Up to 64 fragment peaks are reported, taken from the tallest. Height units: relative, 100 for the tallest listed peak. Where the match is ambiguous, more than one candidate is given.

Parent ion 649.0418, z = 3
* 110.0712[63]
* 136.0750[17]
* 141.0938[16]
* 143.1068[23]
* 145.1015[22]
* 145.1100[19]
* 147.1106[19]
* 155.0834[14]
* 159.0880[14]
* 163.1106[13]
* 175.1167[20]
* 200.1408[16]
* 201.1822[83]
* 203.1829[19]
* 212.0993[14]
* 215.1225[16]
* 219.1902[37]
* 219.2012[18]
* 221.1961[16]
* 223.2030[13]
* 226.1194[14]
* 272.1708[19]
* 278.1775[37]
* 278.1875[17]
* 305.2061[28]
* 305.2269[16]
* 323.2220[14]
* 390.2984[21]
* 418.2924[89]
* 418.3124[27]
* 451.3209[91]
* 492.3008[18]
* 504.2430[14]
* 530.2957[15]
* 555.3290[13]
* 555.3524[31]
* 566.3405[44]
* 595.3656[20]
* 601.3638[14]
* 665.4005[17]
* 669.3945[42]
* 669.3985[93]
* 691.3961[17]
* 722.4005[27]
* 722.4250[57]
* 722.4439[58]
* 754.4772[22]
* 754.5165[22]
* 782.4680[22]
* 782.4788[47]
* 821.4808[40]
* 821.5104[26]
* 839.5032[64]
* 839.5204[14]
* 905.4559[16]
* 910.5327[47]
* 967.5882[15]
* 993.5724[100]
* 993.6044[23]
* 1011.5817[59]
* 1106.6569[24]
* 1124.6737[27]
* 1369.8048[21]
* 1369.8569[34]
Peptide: (+304.21)-IHNIGATLVGVDK(+304.21), 0.99
Chemical formula: C73[13C]14H149N23[15N]2O24; Order taken from the database: none
Peak identities: y1+ +K(+304.21) 451.3209; y2+ +D 566.3405; y3+ +V 665.4005; y4+ +G 722.4439; y5+ +V 821.5104; y8+ +ATL 1106.6569; b1+ +(+304.21)-I 418.2924; b2+ +H 555.3524; b2++ 278.1775; b3+ +N 669.3985; b4+ +I 782.4788; b5+ +G 839.5032; b6+ +A 910.5327; b7+ +T 1011.5817; b8+ +L 1124.6737; b5-H2O+ 821.4808; b7-H2O+ 993.5724; a1+ 390.2984; imm H 110.0712

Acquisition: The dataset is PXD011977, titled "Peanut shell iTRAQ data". The specimen is from Arachis hypogaea. Proteolysis was carried out with trypsin. Source instrument: TripleTOF 5600.